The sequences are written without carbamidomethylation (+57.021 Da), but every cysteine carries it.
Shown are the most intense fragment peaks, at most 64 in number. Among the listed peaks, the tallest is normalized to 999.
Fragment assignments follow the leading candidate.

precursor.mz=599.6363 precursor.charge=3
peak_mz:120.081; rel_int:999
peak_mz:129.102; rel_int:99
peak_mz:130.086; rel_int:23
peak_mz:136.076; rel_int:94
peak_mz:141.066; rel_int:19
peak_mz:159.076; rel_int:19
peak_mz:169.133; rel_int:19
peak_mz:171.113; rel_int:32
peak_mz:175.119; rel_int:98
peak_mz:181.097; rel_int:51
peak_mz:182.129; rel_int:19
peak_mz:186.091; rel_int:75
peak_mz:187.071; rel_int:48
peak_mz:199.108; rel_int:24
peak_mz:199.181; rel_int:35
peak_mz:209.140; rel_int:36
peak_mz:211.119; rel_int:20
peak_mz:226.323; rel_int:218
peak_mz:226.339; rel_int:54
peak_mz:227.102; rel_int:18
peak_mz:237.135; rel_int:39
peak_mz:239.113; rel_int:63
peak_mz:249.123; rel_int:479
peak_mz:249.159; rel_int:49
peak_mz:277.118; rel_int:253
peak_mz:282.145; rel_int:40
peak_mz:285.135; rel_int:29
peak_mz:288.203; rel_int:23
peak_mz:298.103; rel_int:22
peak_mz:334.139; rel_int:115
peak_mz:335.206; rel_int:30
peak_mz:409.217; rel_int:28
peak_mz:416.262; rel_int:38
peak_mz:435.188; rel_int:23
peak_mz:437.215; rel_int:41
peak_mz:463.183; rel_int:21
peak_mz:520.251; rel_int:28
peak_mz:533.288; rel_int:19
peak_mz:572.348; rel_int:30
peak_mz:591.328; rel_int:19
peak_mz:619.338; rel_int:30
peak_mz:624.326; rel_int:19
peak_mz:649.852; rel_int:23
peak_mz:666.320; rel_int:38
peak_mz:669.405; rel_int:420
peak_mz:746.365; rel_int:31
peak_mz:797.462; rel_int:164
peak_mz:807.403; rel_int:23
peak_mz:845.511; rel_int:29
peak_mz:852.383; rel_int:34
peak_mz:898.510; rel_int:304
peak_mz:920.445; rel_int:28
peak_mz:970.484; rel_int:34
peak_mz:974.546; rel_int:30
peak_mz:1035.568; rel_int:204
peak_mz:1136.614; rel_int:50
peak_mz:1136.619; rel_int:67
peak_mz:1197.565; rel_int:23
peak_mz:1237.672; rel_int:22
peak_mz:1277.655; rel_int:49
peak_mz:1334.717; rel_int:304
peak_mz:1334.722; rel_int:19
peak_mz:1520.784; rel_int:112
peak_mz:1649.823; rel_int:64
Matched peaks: 175.12 is y1 +R | 288.20 is y2 +L | 416.26 is y3 +Q | 572.35 is y5 +GV | 669.41 is y6 +P | 335.21 is y6^2 | 797.46 is y7 +Q | 898.51 is y8 +T | 1035.57 is y9 +H | 1136.62 is y10 +T | 1237.67 is y11 +T | 619.34 is y11^2 | 1334.72 is y12 +P | 1520.78 is y14 +GE | 1649.82 is y15 +E | 277.12 is b2 +FE | 334.14 is b3 +G | 463.18 is b4 +E | 249.12 is a2 | 435.19 is a4 | 159.08 is internal EG-CO | 171.11 is internal PT-CO | 181.10 is internal PT-H2O | 187.07 is internal EG | 199.11 is internal PT | 211.12 is internal TH-CO | 227.10 is internal EP | 239.11 is internal TH | 437.22 is internal PTTH | 666.32 is internal PTTHTQ | 120.08 is immonium F
Ranking:
#1 FEGEPTTHTQPGVQLR - confident, 99%
Modified residues: none | Elemental formula: C78H121N23O26 | Theoretical neutral mass: 1795.8853 Da | Backbone bonds with an ion: 14 of 15 | Observed mass: 1795.887 Da

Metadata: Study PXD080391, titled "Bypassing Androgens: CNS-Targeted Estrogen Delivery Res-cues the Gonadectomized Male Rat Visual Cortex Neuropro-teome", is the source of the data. Source species: Rattus norvegicus. The study asks how androgen deprivation by orchiectomy changes the visual cortex proteome of male Brown Norway rats. It also tests whether brain-targeted estradiol delivery from DHED prodrug eye drops reverses these changes. The discovery comparison is intact (naive) versus orchiectomized rats, n=5 each; a second set compares orchiectomized rats given DHED or vehicle eye drops for 21 days. Conditions of this sample: strain: Brown Norway; material: visual cortex. Cleaved with trypsin. Instrument: Orbitrap Exploris 480.